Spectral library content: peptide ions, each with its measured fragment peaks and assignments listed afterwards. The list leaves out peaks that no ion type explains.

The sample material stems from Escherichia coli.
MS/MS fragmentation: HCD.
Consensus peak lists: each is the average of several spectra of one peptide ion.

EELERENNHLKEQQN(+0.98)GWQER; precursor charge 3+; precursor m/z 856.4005
259.09	6	b2
304.16	5	y2
432.22	5	y3
567.25	5	b9-H2O^2+
567.74	5	b9-NH3^2+
576.26	43	b9^2+
618.30	4	y4
624.29	4	b10-NH3^2+
632.80	25	b10^2+
652.30	25	y10^2+
657.32	4	b5
675.32	89	y5
687.84	4	b11-H2O^2+
688.34	7	b11-NH3^2+
696.85	28	b11^2+
708.85	14	y11^2+
752.36	24	b12-H2O^2+
761.37	17	b12^2+
770.37	9	y18^3+
772.34	6	y6-H2O
773.33	4	y6-NH3
777.38	7	y12^2+
786.36	4	b6
790.35	48	y6
813.38	5	y19^3+
816.89	6	b13-NH3^2+
825.40	18	b13^2+
834.40	5	y13^2+
850.40	41	parent-H2O^3+
850.73	100	parent-NH3^3+
880.42	4	b14-H2O^2+
880.91	7	b14-NH3^2+
889.43	18	b14^2+
900.40	7	b7
901.38	6	y7-NH3
918.41	28	y7
937.93	6	b15-H2O^2+
938.43	12	b15-NH3^2+
946.94	36	b15^2+
1014.45	30	b8
1029.44	7	y8-NH3
1046.46	32	y8
1123.51	5	b18-H2O^2+
1133.50	4	b9-H2O
1134.48	4	b9-NH3
1151.51	26	b9
1157.49	5	y9-H2O
1175.51	57	y9
1197.04	5	b19^2+
1264.59	22	b10
1303.60	40	y10
1416.69	9	y11
ID confidence: 99%

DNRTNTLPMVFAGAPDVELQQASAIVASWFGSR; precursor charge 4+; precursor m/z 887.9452
276.14	15	int. FAG
312.16	19	int. PDV
319.18	22	y3
441.20	31	int. PDVE
456.73	23	b8^2+
466.24	34	y4
522.26	30	b9^2+
554.29	16	int. PDVEL
571.79	37	b10^2+
645.32	22	b11^2+
652.33	29	y5
681.35	20	y13-H2O^2+
739.36	68	y6
793.39	16	b15^2+
815.41	100	b7
909.46	88	y8
1021.51	22	b19^2+
1022.55	58	y9
1043.50	59	b9
1093.58	32	y10
1114.57	19	a10
1142.58	68	b10
1180.61	68	y11
1251.66	48	y12
1289.62	17	b11
1379.72	29	y13
1488.74	36	b14
1507.77	24	y14
1620.85	16	y15
ID confidence: 99%